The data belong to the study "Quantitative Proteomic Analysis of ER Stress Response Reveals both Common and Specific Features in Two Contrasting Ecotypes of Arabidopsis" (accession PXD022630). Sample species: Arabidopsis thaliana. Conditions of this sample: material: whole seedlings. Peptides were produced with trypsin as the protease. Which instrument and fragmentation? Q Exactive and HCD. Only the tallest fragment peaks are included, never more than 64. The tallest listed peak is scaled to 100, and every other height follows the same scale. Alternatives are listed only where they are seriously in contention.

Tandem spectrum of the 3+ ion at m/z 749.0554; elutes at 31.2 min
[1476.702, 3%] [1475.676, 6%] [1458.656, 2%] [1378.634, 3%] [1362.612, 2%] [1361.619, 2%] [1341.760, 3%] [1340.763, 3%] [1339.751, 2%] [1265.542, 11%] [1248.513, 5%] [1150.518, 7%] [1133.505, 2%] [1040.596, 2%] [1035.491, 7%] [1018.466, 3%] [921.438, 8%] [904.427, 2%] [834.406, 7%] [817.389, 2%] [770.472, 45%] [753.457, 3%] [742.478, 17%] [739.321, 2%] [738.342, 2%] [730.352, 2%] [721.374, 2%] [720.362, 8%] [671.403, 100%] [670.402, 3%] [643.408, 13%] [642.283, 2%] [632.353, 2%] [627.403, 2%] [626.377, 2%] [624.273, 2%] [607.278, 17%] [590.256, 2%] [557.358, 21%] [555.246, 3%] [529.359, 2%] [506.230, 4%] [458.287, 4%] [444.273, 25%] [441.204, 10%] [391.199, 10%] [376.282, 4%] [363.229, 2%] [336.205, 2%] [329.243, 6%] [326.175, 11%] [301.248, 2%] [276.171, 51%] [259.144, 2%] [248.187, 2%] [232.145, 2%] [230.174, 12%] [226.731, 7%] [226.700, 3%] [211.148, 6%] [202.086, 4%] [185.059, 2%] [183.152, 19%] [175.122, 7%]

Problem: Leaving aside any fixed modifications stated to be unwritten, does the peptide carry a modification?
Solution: Yes; a TMT 6/10/11-plex tag on the N-terminus.

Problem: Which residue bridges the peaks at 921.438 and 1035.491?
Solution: With a residue mass of 114.043, asparagine (N) matches the gap of 114.053.

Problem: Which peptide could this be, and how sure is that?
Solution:
#1 [+229.1629]-VDLNVPLDDNSNITDDTR, 0.99

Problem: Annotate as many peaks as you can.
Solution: 671.403 = b4 | 276.171 = y2 | 770.472 = b5 | 444.273 = b2 | 557.358 = b3 | 183.152 = int PL-CO | 742.478 = a5 | 607.278 = y5 | 643.408 = a4 | 230.174 = intact tag | 1265.542 = y11 | 326.175 = int PLD | 391.199 = y3 | 441.204 = int PLDD | 921.438 = y8 | 720.362 = y6 | 834.406 = y7 | 1035.491 = y9 | 1150.518 = y10 | 175.122 = y1 | 329.243 = b1 | 1475.676 = y13 | 211.148 = int PL | 1248.513 = y11-NH3 | 506.230 = y4 | 202.086 = int NS | 1378.634 = y12 | 1018.466 = y9-NH3 | 1476.702 = y13 isotope | 555.246 = int PLDDN | 301.248 = a1 | 1458.656 = y13-NH3 | 721.374 = y6 isotope | 259.144 = y2-NH3 | 590.256 = y5-NH3 | 529.359 = a3 | 738.342 = y13++ | 642.283 = int PLDDNS | 624.273 = y11-H2O++